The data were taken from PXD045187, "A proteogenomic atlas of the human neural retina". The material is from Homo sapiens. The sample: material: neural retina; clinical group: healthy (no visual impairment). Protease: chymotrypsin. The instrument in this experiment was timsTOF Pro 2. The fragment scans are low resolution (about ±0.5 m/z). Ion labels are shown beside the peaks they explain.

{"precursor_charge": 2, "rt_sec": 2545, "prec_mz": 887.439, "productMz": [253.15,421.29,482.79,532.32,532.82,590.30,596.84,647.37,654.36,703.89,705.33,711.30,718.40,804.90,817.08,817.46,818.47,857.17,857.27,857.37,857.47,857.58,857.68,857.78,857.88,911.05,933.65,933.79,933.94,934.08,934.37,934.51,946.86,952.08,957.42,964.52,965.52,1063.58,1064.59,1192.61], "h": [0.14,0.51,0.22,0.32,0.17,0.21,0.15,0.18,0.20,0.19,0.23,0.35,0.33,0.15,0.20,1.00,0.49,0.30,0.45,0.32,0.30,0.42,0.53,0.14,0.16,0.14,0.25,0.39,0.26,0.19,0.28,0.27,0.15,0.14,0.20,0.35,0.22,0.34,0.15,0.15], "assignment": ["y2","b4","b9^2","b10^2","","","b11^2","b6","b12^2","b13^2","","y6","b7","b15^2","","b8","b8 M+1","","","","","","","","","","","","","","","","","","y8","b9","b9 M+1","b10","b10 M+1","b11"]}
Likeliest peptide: HLGIPEAVFVEDVDSF (high, 99%)
PTMs: none | Bond coverage: 11 of 15 | Taxon: Homo sapiens | Precursor neutral mass: 1772.863 Da | Order taken from the database: H1-I4, P5-E6